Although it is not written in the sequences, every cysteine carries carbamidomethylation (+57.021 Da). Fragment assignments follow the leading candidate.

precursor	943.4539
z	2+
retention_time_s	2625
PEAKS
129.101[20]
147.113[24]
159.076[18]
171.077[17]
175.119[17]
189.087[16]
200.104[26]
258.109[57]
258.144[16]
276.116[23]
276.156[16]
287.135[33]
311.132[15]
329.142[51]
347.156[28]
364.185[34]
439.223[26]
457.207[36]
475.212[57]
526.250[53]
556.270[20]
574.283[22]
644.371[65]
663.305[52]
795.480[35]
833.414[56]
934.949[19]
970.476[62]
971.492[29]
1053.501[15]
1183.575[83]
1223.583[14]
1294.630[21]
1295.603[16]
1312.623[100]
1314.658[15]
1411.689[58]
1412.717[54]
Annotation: 147.113: y1, 276.156: y2, 439.223: y3, 526.250: y4, 663.305: y5, 833.414: y7, 970.476: y8, 1183.575: y11, 1312.623: y12, 1411.689: y13, 189.087: b2, 276.116: b3, 347.156: b4, 475.212: b5, 574.283: b6, 1053.501: b11, 1223.583: b13, 129.101: y1-H2O, 258.144: y2-H2O, 1294.630: y12-H2O, 1295.603: y12-NH3, 171.077: b2-H2O, 258.109: b3-H2O, 329.142: b4-H2O, 457.207: b5-H2O, 556.270: b6-H2O, 934.949: parent-NH3 2+, 159.076: internal SA, 200.104: internal AQ, 287.135: internal SAQ
First choice: TSSAQVEGGVHGLHSYEK
Match confidence: high, 99%
Modified residues: none; Chemical formula: C80H124N24O29; Monoisotopic mass: 1884.8966 Da; Mass error: -1.8 ppm; Explained intensity: 80%; Backbone bonds with an ion: 13 of 17; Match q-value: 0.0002; Protein: Inosine-5'-monophosphate dehydrogenase 2 (Impdh2, E9PU28); Position in protein: 494-511; Organism: Rattus norvegicus; Residues whose order the peaks leave open: T1-S2, G8-V10, G12-L13

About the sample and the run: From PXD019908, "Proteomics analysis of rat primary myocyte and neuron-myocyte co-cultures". Sample species: Rattus norvegicus. The study asks how sympathetic neurons affect cardiomyocyte network dynamics and conduction, using neonatal rat cardiomyocyte monocultures and sympathetic stellate neuron–cardiomyocyte co-cultures. Label-free proteomics compared co-cultures with myocyte monocultures. Only the co-culture runs are in this set. Sample conditions: material: neonatal cardiomyocyte and sympathetic neuron co-culture cells; treatment: co-culture with sympathetic stellate neurons. Proteolysis was carried out with trypsin. Acquisition instrument: Q Exactive.